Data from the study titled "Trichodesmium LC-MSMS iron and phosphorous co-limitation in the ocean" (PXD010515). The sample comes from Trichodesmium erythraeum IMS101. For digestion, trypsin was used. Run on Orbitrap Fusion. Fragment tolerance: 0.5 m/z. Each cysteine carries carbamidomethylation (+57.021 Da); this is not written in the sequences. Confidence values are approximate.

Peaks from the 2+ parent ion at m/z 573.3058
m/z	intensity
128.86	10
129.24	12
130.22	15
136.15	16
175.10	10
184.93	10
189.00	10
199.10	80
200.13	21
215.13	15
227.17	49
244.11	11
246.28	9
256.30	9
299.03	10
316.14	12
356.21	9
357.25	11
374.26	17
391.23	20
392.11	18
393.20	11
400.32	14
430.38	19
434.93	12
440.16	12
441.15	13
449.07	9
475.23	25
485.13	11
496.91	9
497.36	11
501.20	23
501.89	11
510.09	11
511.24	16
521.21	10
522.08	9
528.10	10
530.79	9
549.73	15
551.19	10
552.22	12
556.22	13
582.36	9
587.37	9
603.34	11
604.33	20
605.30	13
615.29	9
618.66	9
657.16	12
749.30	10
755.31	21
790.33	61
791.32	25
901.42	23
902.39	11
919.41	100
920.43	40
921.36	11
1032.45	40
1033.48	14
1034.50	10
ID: ILEGEETNLK [99%]
Mods: none
Molecular formula: C49H84N12O19
Share of listed intensity explained: 45%
Backbone bonds with an ion: 6 of 9
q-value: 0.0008
Source protein: 2-C-methyl-D-erythritol 4-phosphate cytidylyltransferase (ispD, Q118M1)
Species: Trichodesmium erythraeum
Interpreted peaks:
128.86	10	unassigned
129.24	12	unassigned
130.22	15	unassigned
136.15	16	unassigned
175.10	10	unassigned
184.93	10	unassigned
189.00	10	unassigned
199.10	80	a2
200.13	21	unassigned
215.13	15	unassigned
227.17	49	b2
244.11	11	unassigned
246.28	9	unassigned
256.30	9	unassigned
299.03	10	unassigned
316.14	12	unassigned
356.21	9	b3
357.25	11	unassigned
374.26	17	y3
391.23	20	unassigned
392.11	18	unassigned
393.20	11	unassigned
400.32	14	unassigned
430.38	19	unassigned
434.93	12	unassigned
440.16	12	unassigned
441.15	13	unassigned
449.07	9	unassigned
475.23	25	y4
485.13	11	unassigned
496.91	9	unassigned
497.36	11	unassigned
501.20	23	unassigned
501.89	11	unassigned
510.09	11	unassigned
511.24	16	unassigned
521.21	10	unassigned
522.08	9	unassigned
528.10	10	unassigned
530.79	9	unassigned
549.73	15	unassigned
551.19	10	unassigned
552.22	12	unassigned
556.22	13	unassigned
582.36	9	unassigned
587.37	9	unassigned
603.34	11	unassigned
604.33	20	y5
605.30	13	unassigned
615.29	9	unassigned
618.66	9	unassigned
657.16	12	unassigned
749.30	10	unassigned
755.31	21	unassigned
790.33	61	y7
791.32	25	y7 isotope
901.42	23	y8-H2O
902.39	11	unassigned
919.41	100	y8
920.43	40	y8 isotope
921.36	11	unassigned
1032.45	40	y9
1033.48	14	y9 isotope
1034.50	10	unassigned